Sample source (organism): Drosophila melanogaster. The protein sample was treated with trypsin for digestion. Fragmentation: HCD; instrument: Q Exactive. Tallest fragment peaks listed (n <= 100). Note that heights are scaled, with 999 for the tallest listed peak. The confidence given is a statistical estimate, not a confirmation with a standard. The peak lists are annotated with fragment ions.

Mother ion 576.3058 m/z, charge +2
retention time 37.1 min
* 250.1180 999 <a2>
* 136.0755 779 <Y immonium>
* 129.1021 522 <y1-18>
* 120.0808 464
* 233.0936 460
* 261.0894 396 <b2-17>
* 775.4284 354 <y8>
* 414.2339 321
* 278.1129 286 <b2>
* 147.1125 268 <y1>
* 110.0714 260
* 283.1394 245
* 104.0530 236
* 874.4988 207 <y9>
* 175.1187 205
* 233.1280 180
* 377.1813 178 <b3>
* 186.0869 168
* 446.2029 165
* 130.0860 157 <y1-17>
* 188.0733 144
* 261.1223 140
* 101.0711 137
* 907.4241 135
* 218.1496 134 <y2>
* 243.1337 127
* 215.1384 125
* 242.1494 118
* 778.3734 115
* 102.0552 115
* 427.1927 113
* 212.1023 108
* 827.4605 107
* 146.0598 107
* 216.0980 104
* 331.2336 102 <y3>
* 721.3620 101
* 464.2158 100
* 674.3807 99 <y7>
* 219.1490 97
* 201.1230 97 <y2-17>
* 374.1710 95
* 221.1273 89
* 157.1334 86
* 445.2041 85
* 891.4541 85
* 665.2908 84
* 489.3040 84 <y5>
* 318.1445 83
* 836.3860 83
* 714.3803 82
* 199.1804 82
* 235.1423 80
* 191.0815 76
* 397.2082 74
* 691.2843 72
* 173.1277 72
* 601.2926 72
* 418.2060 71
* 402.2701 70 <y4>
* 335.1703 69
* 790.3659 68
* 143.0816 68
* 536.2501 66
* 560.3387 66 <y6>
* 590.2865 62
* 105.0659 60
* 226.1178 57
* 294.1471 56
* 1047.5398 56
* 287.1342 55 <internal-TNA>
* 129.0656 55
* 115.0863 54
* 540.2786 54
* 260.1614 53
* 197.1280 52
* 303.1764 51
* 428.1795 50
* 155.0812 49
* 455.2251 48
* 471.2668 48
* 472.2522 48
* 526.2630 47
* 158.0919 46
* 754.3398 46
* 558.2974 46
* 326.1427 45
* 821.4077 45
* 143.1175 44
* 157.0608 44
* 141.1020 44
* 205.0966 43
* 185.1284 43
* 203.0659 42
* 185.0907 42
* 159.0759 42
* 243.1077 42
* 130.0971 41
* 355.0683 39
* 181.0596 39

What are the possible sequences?
NYVTNASAIAK, 99%

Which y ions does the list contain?
y1, y2, y3, y4, y5, y6, y7, y8 and y9.

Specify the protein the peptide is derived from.
Probable ATP-dependent RNA helicase spindle-E (spn-E, Q9VF26), residues 933 to 943 (not unique: other genes encoding it, 10).

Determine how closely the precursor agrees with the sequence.
The error is -1.0 ppm relative to the theoretical m/z of 576.3064.